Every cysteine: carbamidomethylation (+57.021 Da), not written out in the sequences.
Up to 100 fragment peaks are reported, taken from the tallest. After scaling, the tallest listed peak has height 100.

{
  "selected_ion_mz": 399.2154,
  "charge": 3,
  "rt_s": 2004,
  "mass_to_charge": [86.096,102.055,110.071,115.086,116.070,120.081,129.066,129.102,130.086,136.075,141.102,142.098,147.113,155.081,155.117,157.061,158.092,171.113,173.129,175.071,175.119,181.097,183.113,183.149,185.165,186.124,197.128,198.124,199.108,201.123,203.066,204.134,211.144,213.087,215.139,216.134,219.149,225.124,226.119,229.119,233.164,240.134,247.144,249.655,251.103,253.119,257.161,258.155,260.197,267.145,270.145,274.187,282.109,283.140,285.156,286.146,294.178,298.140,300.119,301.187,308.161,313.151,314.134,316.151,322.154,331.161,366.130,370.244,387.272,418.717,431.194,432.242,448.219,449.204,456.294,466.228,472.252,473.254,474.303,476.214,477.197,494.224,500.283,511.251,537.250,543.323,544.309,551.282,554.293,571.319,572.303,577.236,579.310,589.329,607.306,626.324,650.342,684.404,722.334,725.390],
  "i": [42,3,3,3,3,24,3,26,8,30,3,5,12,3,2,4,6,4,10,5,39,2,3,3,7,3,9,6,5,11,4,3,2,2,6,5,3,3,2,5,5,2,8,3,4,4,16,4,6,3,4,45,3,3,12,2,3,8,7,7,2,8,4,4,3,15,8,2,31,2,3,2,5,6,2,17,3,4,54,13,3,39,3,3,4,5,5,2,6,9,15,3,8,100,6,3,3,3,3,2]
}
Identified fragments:
- 175.12: y1 +R
- 274.19: y2 +V
- 387.27: y3 +I
- 474.30: y4 +S
- 589.33: y5 +N[+0.9840]
- 216.13: b2 +KS
- 331.16: b3 +D
- 494.22: b4 +Y
- 607.31: b5 +I
- 722.33: b6 +N[+0.9840]
- 158.09: y1-NH3
- 257.16: y2-NH3
- 370.24: y3-NH3
- 456.29: y4-H2O
- 571.32: y5-H2O
- 572.30: y5-NH3
- 684.40: y6-H2O
- 198.12: b2-H2O
- 199.11: b2-NH3
- 313.15: b3-H2O
- 314.13: b3-NH3
- 476.21: b4-H2O
- 477.20: b4-NH3
- 466.23: a4
- 579.31: a5
- 173.13: SI-CO internal
- 175.07: SD-CO internal
- 183.11: SI-H2O internal
- 201.12: SI internal
- 203.07: SD internal
- 229.12: IN[+0.9840] internal
- 298.14: IN[+0.9840]S-H2O internal
- 316.15: IN[+0.9840]S internal
- 366.13: SDY internal
- 86.10: immonium L/I
- 136.08: immonium Y
ID: KSDYIN[+0.9840]SIVR
Conf.: almost certain
Elemental formula: C52H86N14O18
Precursor mass error: -0.1 ppm
Matched intensity: 66%
Source protein: Inactive ATP-dependent zinc metalloprotease FTSHI 4 (KIW84_051984, A0A9D4WMH4)
Measured neutral mass: 1194.624 Da

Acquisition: Organism(s): Lathyrus oleraceus. Experimental condition: material: chloroplast membrane fraction; extract: sucrose gradient membrane fraction, in-gel tryptic digest. The proteins were cleaved with trypsin. These spectra were measured on Orbitrap Eclipse.